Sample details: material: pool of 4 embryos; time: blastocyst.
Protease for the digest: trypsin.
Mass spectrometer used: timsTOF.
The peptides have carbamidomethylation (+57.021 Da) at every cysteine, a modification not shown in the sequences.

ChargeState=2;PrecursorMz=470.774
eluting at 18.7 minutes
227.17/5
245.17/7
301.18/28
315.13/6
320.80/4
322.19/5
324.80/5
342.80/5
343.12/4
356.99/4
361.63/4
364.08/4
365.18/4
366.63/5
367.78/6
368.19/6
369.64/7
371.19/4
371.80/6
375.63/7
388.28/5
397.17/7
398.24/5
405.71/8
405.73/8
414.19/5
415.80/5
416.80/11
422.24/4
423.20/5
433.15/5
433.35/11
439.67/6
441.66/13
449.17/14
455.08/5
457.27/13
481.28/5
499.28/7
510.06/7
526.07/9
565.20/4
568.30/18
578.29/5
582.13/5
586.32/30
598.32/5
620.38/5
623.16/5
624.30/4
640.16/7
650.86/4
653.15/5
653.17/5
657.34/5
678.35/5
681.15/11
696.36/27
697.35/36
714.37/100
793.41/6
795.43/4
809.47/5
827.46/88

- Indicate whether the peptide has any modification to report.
  No, there is none to report.

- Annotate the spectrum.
  227.17 b2, 301.18 y3, 315.13 int QEG, 405.71 y8-NH3++, 414.19 int QEGV, 457.27 y5, 568.30 y6-H2O, 586.32 y6, 696.36 y7-H2O, 697.35 y7-NH3, 714.37 y7, 827.46 y8

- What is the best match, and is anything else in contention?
  ILQEGVGPK
P(correct): 0.99